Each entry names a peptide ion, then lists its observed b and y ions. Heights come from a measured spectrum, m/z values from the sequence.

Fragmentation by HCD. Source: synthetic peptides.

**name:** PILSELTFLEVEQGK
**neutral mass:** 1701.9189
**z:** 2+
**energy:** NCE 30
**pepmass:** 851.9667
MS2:
(147.113,3) (y1)
(204.134,14) (y2)
(211.144,100) (b2)
(324.228,39) (b3)
(332.193,17) (y3)
(411.260,13) (b4)
(461.235,25) (y4)
(540.303,25) (b5)
(560.304,24) (y5)
(653.387,17) (b6)
(689.346,25) (y6)
(690.356,4) (y12(2+))
(754.435,6) (b7)
(802.430,30) (y7)
(803.440,6) (y14(2+))
(901.503,7) (b8)
(949.499,36) (y8)
(1014.587,5) (b9)
(1050.547,59) (y9)
(1143.630,7) (b10)
(1163.631,39) (y10)
(1242.698,1) (b11)
(1292.673,18) (y11)
(1379.705,54) (y12)
(1492.789,50) (y13)
(1605.873,3) (y14)
$$$$

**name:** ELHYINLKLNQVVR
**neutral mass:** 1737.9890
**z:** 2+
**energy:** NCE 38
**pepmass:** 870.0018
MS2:
(175.119,27) (y1)
(380.193,100) (b3)
(543.256,22) (b4)
(615.357,15) (y5)
(656.340,7) (b5)
(728.441,18) (y6)
(748.938,10) (y12(2+))
(856.536,30) (y7)
(969.620,18) (y8)
(1083.663,60) (y9)
(1196.747,65) (y10)
(1359.811,55) (y11)
$$$$

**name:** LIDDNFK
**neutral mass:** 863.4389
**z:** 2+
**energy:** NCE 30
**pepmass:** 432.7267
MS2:
(147.113,31) (y1)
(227.175,11) (b2)
(294.181,12) (y2)
(408.224,14) (y3)
(523.251,12) (y4)
(638.278,100) (y5)
(751.362,39) (y6)
$$$$

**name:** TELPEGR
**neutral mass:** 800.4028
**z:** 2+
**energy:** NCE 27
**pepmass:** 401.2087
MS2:
(175.119,3) (y1)
(229.622,14) (y4(2+))
(231.098,81) (b2)
(232.140,11) (y2)
(286.164,9) (y5(2+))
(344.182,7) (b3)
(361.183,4) (y3)
(458.236,100) (y4)
(571.320,53) (y5)
(700.362,5) (y6)
$$$$

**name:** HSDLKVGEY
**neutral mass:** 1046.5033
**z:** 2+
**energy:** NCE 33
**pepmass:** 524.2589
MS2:
(182.081,80) (y1)
(225.098,100) (b2)
(291.156,3) (b5(2+))
(311.124,11) (y2)
(340.125,55) (b3)
(340.690,11) (b6(2+))
(368.145,18) (y3)
(369.201,17) (b7(2+))
(433.722,73) (b8(2+))
(453.209,76) (b4)
(467.214,16) (y4)
(581.304,59) (b5)
(595.309,31) (y5)
(680.373,27) (b6)
(708.393,44) (y6)
(737.394,15) (b7)
(823.420,39) (y7)
(866.437,15) (b8)
(910.452,95) (y8)
$$$$

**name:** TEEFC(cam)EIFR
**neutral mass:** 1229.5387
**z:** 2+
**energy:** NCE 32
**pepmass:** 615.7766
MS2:
(175.119,17) (y1)
(231.098,73) (b2)
(322.187,21) (y2)
(360.140,21) (b3)
(362.676,5) (y5(2+))
(435.271,19) (y3)
(436.210,4) (y6(2+))
(507.209,2) (b4)
(564.314,26) (y4)
(667.239,1) (b5)
(724.345,58) (y5)
(796.282,1) (b6)
(871.413,72) (y6)
(1000.456,100) (y7)
(1129.498,6) (y8)
$$$$

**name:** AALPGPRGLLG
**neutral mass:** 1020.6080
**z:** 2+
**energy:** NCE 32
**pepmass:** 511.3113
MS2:
(143.081,8) (b2)
(189.123,4) (y2)
(256.166,7) (b3)
(306.695,1) (y6(2+))
(335.206,1) (y7(2+))
(353.218,1) (b4)
(383.732,73) (y8(2+))
(440.274,4) (y9(2+))
(515.330,1) (y5)
(612.383,6) (y6)
(669.404,13) (y7)
(720.415,1) (b8)
(766.457,100) (y8)
(833.499,4) (b9)
(879.541,3) (y9)
(950.578,1) (y10)
$$$$